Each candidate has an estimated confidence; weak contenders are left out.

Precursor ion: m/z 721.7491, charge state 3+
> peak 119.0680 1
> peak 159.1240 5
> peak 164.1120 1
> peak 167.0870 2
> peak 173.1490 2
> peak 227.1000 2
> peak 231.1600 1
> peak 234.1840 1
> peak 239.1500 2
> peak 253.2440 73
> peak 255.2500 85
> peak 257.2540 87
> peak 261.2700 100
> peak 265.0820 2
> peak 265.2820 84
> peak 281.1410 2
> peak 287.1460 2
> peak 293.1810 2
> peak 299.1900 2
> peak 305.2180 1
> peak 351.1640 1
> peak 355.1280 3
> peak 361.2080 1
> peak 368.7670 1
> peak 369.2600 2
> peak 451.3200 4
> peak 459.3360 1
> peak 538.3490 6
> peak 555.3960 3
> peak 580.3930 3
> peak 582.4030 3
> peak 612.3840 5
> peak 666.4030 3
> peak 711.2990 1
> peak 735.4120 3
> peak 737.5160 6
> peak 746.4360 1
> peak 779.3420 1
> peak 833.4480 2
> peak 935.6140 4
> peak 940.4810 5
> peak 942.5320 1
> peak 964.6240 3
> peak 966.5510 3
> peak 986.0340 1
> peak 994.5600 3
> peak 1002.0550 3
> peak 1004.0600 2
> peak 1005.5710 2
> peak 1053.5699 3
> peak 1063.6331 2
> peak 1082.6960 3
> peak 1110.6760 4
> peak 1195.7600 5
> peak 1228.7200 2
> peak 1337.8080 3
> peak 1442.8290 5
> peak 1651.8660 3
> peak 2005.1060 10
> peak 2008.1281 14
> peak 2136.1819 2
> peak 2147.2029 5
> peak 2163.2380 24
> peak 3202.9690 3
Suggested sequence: [TMTpro]-K[TMTpro]PEFINC[Carbamidomethyl]QSK[TMTpro]
P(correct): 90%
Other possibilities: none
PTMs: a TMTpro tag on the N-terminus, a TMTpro tag on K1, carbamidomethylation on C7 and a TMTpro tag on K10
Error: -3.9 ppm
Intensity explained: 11%
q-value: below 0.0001
Neutral mass: 2162.225 Da
Fragment matches: b1(2+) at 369.2600, y1 at 451.3200, y2 at 538.3490, b5(2+) at 612.3840, y3 at 666.4030, b1 at 737.5160, a3 at 935.6140, y5 at 940.4810, y6 at 1053.5699, b4 at 1110.6760, b6 at 1337.8080, precursor at 2163.2380

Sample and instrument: Organism: Cricetulus griseus. Sample conditions: run type: fraction series; strain: CHO-K1 GS; material: cells; extract: tryptic peptides, high pH reversed-phase fraction; fraction: fraction 4. The enzyme used for digestion was trypsin. Note that the instrument was timsTOF Pro.